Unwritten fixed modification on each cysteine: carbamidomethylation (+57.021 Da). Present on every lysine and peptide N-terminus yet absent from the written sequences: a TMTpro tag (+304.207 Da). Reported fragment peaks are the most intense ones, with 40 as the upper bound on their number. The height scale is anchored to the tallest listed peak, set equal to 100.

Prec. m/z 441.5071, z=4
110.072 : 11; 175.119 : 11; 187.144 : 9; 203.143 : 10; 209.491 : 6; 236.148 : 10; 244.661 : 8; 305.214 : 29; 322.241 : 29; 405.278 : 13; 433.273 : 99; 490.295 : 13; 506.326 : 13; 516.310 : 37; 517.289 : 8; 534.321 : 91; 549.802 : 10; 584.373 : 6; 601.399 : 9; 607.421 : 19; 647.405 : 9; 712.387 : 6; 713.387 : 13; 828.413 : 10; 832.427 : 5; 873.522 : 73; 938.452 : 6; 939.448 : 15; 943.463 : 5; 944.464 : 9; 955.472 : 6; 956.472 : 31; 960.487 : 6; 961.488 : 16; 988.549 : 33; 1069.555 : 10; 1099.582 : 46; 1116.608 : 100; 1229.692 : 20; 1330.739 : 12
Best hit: QTIQDHEKR
Probability: 99%
Elemental formula: C63[13C]14H129N19[15N]4O23
Precursor mass error: +0.6 ppm
Protein: Coronin-6-like (LOC103058355, A0A9F2RFQ7)
Residues whose order the peaks leave open: H6-E7
Matched peaks:
- 110.07: Imm-H
- 175.12: y_1
- 203.14: y_2+++
- 305.21: intact tag
- 405.28: a_1
- 433.27: b_1
- 506.33: a_2
- 516.31: b_2-H2O
- 517.29: b_2-NH3
- 534.32: b_2
- 549.80: y_6-H2O++
- 607.42: y_2
- 647.41: b_3
- 873.52: y_4
- 988.55: y_5
- 1099.58: y_6-NH3
- 1116.61: y_6
- 1229.69: y_7
- 1330.74: y_8

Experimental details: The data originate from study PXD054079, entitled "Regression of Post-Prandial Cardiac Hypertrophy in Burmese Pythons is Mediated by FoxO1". Organism(s): Python bivittatus. The proteins underwent trypsin digestion. What were the spectra measured on? Q Exactive HF-X. Fragment m/z values are singly charged equivalents where a charge could be assigned, and as recorded otherwise.